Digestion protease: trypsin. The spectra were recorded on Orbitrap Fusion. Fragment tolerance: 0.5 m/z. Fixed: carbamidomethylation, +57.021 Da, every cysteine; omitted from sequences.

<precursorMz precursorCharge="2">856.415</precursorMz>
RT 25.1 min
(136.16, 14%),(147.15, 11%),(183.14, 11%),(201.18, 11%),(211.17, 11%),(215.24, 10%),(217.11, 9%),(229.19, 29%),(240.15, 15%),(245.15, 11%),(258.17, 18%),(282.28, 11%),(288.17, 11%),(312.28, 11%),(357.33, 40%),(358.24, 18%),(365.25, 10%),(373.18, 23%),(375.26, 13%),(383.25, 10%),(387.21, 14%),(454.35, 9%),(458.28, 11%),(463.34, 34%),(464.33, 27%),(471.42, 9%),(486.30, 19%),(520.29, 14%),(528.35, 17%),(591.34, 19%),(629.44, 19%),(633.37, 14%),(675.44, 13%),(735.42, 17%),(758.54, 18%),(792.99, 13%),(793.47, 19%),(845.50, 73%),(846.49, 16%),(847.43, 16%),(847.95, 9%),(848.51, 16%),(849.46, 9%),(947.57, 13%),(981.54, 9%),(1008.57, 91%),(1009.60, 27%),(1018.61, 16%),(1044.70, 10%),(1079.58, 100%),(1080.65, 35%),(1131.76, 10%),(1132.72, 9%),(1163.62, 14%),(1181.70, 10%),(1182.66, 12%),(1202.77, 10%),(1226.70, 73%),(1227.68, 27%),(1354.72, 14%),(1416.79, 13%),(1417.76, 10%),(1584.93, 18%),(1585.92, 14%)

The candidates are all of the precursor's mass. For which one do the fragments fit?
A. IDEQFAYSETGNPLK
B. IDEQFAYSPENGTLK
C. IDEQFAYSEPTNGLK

Answer: A
Per candidate, the matched b and y ions number 15 for A, 11 for B and 12 for C.

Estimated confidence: almost certain
Annotated peaks: 1079.58 y10; 1008.57 y9; 1226.70 y11; 845.50 y8; 357.33 y3; 1080.65 y10 M+1; 229.19 b2; 1009.60 y9 M+1; 1227.68 y11 M+1; 629.44 y6; 486.30 b4; 758.54 y7; 358.24 b3; 528.35 y5; 846.49 y8 M+1; 136.16 imm. Y; 633.37 b5; 1354.72 y12; 147.15 y1; 211.17 b2-H2O; 458.28 a4; 201.18 a2; 454.35 y4-NH3; 471.42 y4